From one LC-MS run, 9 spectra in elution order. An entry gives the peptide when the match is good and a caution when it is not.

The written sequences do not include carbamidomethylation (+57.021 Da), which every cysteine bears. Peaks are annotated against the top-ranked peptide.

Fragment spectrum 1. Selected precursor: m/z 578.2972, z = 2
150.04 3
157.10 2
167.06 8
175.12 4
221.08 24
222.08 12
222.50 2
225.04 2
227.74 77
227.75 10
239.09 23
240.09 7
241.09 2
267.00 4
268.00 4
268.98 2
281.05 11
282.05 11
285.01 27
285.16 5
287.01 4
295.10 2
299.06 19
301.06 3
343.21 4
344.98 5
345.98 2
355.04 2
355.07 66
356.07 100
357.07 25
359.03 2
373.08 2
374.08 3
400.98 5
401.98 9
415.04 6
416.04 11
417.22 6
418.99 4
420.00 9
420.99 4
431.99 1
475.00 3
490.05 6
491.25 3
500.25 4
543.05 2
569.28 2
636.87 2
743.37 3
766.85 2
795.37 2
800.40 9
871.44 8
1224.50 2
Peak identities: 175.12: y1 +R, 343.21: y3 +PA, 743.37: y7, 800.40: y8 +G, 871.44: y9 +A, 500.25: y10^2 +Q, 157.10: b2 +GV, 285.16: b3 +Q, 491.25: y10-H2O^2, 795.37: b9-H2O
ID: GVQAGGSQQPAR (prob. 90%)
Mods: none
Calculated mass: 1154.5792 Da
Precursor error: +0.5 ppm

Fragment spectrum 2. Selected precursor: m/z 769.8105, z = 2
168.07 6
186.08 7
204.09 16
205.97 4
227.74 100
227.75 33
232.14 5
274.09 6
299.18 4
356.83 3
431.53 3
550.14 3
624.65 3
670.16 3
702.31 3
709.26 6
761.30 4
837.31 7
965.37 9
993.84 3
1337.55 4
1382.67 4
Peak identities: 232.14: y2 +GR, 709.26: y6, 837.31: y7 +Q, 965.37: y8 +Q, 1337.55: y12, 702.31: b7, 761.30: precursor-NH3^2
ID: SNDSGIQQCSDDGR (prob. 90%)
Mods: only the fixed ones
Calculated mass: 1537.6063 Da
Precursor error: +0.1 ppm

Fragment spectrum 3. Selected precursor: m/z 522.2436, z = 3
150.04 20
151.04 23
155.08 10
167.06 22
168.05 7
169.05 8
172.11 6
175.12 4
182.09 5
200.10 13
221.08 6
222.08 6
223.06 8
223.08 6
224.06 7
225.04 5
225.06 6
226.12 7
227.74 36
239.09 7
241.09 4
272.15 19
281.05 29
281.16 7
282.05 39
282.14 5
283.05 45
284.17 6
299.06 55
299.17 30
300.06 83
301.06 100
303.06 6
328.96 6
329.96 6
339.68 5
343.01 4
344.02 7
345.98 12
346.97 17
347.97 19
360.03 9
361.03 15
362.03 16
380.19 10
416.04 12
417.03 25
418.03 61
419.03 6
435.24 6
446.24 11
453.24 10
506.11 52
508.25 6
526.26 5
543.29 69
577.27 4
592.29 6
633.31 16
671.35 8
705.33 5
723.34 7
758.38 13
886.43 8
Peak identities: 175.12: y1 +R, 592.29: y5, 705.33: y13-H2O^2
ID: HYVESASAQSGCLR (prob. 55%); else another sequence or form (prob. 45%)
Further peaks fit a co-eluting peptide: QAVPGPQQSQPPSSR, charge 3, m/z 521.93; its peaks: 200.10: b2, 299.17: b3, 446.24: y4, 453.24: b5, 543.29: y5, 671.35: y6, 758.38: y7, 886.43: y8

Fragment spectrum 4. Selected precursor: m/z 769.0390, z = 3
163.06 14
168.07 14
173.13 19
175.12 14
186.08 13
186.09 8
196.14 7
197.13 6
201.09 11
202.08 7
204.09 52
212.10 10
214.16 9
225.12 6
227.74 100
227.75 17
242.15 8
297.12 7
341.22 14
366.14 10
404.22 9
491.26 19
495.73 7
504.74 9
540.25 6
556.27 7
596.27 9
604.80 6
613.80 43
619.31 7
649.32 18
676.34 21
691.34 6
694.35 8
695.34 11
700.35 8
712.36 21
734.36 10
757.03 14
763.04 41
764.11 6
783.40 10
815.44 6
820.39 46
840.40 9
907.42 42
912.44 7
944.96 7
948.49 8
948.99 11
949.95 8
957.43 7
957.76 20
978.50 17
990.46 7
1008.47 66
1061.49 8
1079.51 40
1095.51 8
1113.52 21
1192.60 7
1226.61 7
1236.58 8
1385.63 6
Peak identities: 175.12: y1 +R, 404.22: y4 +SAA, 491.26: y5 +S, 619.31: y6 +Q, 676.34: y7 +G, 820.39: y9 +GS, 907.42: y10 +S, 1008.47: y11 +T, 504.74: y11^2, 1079.51: y12 +A, 540.25: y12^2, 1192.60: y13 +L, 242.15: b2 +QL, 556.27: b5 +EGQ, 712.36: b7 +GV, 783.40: b8 +A, 912.44: b9 +E, 1113.52: b11 +SN, 1226.61: b12 +L, 990.46: y11-H2O, 495.73: y11-H2O^2, 1061.49: y12-H2O, 225.12: b2-NH3, 596.27: b6-NH3, 694.35: b7-H2O, 695.34: b7-NH3, 1095.51: b11-H2O, 214.16: a2, 763.04: precursor-H2O^3, 186.09: internal-GQ, 201.09: internal-AE, 202.08: internal-SN
ID: QLEGQGVAESNLATSGSGQSSAAR (prob. 99%)
Mods: none
Calculated mass: 2304.0942 Da
Precursor error: +0.4 ppm

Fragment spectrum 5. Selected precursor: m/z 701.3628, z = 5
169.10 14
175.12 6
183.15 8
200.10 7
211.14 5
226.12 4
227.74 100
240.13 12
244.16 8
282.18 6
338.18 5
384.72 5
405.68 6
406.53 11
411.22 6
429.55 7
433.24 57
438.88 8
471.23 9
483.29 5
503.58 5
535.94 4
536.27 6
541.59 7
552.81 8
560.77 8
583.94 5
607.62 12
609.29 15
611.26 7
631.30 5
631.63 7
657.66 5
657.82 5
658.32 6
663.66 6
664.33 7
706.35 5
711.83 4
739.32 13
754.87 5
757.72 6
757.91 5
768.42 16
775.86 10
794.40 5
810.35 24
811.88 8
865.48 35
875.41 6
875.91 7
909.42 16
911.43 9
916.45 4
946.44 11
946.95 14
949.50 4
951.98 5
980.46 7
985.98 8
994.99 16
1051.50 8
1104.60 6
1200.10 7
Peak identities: 244.16: y2 +PK, 483.29: y5 +PAA, 768.42: y8 +PST, 384.72: y8^2, 865.48: y9 +P, 433.24: y9^2, 1104.60: y12 +PAA, 552.81: y12^2, 757.91: y16^2, 949.50: y21^2, 211.14: b2 +LP, 560.77: b10^2, 609.29: b11^2 +P, 657.82: b12^2 +P, 706.35: b13^2 +P, 754.87: b14^2 +P, 994.99: b20^2, 1200.10: b24^2, 794.40: b15-H2O^2, 985.98: b20-H2O^2, 183.15: a2, 200.10: internal-AGA, 226.12: internal-PAG, 240.13: internal-PAA, 282.18: internal-PLA, 411.22: internal-PLAE, 658.32: b12^2 M+1
ID: LPEDDEPPARPPPPPPAGASPLAEPAAPPSTPAAPK (prob. 90%)
Mods: none
Calculated mass: 3501.7780 Da
Precursor error: -0.1 ppm

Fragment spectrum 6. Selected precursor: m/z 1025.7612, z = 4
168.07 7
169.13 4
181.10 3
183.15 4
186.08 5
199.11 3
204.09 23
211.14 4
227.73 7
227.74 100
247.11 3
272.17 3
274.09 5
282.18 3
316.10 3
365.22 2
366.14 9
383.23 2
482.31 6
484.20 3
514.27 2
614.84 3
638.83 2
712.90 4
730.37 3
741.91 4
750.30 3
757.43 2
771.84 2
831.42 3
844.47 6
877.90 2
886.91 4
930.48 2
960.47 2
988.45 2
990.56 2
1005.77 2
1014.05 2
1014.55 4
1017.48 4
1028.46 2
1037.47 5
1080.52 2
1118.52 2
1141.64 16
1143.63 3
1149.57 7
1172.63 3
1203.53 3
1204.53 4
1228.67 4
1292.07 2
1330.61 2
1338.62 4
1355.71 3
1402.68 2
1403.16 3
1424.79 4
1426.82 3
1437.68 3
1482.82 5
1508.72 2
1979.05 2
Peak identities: 272.17: y2 +PR, 482.31: y4 +PL, 757.43: y6 +FQ, 844.47: y7 +S, 1141.64: y10 +PTV, 1228.67: y11 +S, 614.84: y11^2, 1424.79: y13 +PV, 712.90: y13^2, 1014.05: y19^2, 247.11: b4^2, 750.30: b6 +QE, 1203.53: b11, 886.91: b17^2, 1037.47: b20^2 +DSV, 1338.62: b26^2, 771.84: b15-NH3^2, 877.90: b17-H2O^2, 1028.46: b20-H2O^2, 282.18: internal-PIA, 383.23: internal-PIAT, 484.20: internal-PEQE, 1014.55: y19^2 M+1
ID: EHPEQEPELGGPSTANVDSVPIATYGPVSPTVSFQPLPR (prob. 90%)
Mods: none
Calculated mass: 4099.0175 Da
Precursor error: -0.4 ppm

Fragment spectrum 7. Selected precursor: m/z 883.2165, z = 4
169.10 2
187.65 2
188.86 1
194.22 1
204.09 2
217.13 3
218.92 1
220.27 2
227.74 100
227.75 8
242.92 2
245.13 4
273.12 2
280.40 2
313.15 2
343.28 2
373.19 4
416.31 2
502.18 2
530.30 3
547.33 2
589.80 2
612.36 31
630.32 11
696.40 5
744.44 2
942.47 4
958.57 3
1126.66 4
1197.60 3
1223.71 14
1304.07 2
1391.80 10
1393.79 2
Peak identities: 530.30: y4, 744.44: y6 +TL, 958.57: y8 +TL, 1126.66: y10 +PA, 1223.71: y11 +P, 612.36: y11^2, 1391.80: y13 +PA, 696.40: y13^2, 273.12: b3 +ASN, 630.32: b6 +PFL, 942.47: b10, 313.15: internal-TNP, 373.19: internal-PFQ
ID: ASNPFLPSGAPATGPSVTNPFQPAPPATLTLNQLR (prob. 90%)
Mods: none
Calculated mass: 3528.8365 Da
Precursor error: +0.1 ppm

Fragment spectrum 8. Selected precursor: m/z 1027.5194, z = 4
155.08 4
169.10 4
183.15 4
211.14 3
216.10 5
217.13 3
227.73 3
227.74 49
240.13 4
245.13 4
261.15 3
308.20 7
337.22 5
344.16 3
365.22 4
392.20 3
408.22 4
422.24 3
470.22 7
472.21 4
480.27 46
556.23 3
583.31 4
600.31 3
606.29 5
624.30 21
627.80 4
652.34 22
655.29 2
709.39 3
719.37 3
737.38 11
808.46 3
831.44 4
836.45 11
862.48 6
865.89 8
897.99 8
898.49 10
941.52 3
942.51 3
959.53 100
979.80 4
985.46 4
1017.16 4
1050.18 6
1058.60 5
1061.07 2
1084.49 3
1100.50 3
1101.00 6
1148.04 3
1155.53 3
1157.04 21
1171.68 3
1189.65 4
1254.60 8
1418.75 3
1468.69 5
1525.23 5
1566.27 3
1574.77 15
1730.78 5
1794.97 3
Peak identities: 261.15: y2 +NK, 408.22: y3 +F, 652.34: y5 +PF, 862.48: y7 +PL, 959.53: y8 +P, 480.27: y8^2, 1058.60: y9 +V, 1171.68: y10 +L, 1794.97: y17, 897.99: y17^2, 216.10: b2 +SQ, 344.16: b3 +Q, 472.21: b4 +Q, 600.31: b5 +K, 1084.49: b9, 1155.53: b10 +A, 1254.60: b11 +V, 627.80: b11^2, 1730.78: b16, 865.89: b16^2, 985.46: b19^2 +PAA, 1100.50: b21^2 +TE, 1157.04: b22^2 +I, 1468.69: b29^2, 1525.23: b30^2 +L, 1574.77: b31^2 +V, 942.51: y8-NH3, 1061.07: y20-NH3^2, 1148.04: b22-H2O^2, 155.08: internal-PG, 169.10: internal-PA, 183.15: internal-IP-CO, 211.14: internal-IP, 217.13: internal-PF-CO, 240.13: internal-PAA, 245.13: internal-PF, 308.20: internal-PPL, 365.22: internal-IPGP, 392.20: internal-PFF, 422.24: internal-PGPLG, 470.22: internal-PAATE, 556.23: internal-PEEEA, 583.31: internal-PAATEI, 655.29: internal-PEEEAV, 898.49: y17^2 M+1, 1101.00: b21^2 M+1
ID: SQQQKPEEEAVSSSQSPAATEIPGPLGSDLVPPLPFFNK (prob. 90%)
Mods: none
Calculated mass: 4106.0484 Da
Precursor error: +0.0 ppm

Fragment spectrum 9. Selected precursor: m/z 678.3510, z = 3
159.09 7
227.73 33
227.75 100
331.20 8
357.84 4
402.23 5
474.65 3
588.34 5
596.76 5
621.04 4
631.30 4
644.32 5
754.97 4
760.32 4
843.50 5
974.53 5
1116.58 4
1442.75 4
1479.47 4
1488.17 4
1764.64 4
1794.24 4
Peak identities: 331.20: y3 +PSK, 402.23: y4 +A, 588.34: y6 +SV, 843.50: y9 +AAL, 974.53: y10 +M, 760.32: b7, 159.09: imm(W)
ID: DSWNSGIISVMAALSVAPSK (prob. 90%)
Mods: none
Calculated mass: 2032.0299 Da
Precursor error: +0.6 ppm

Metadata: Proteins were digested with trypsin. Precursors were fragmented using HCD.